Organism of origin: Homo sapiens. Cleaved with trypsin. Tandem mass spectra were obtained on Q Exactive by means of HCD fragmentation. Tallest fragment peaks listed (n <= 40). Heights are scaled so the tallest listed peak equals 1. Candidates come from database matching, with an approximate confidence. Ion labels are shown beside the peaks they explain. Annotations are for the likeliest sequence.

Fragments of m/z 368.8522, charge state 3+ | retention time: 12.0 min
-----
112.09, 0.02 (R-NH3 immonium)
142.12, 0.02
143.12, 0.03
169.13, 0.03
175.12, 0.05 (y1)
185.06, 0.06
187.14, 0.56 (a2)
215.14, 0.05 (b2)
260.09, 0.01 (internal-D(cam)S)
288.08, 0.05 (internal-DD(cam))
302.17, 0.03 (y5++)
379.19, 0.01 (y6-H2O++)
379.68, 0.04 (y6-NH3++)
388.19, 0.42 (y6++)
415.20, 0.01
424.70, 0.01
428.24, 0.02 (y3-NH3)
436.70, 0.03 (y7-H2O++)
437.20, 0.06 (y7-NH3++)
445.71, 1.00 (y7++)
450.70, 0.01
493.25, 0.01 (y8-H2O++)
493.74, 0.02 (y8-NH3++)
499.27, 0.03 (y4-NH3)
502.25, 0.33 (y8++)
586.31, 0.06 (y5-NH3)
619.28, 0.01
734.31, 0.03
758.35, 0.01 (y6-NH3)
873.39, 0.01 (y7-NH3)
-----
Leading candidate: TLDD(cam)SANRR, probability 75%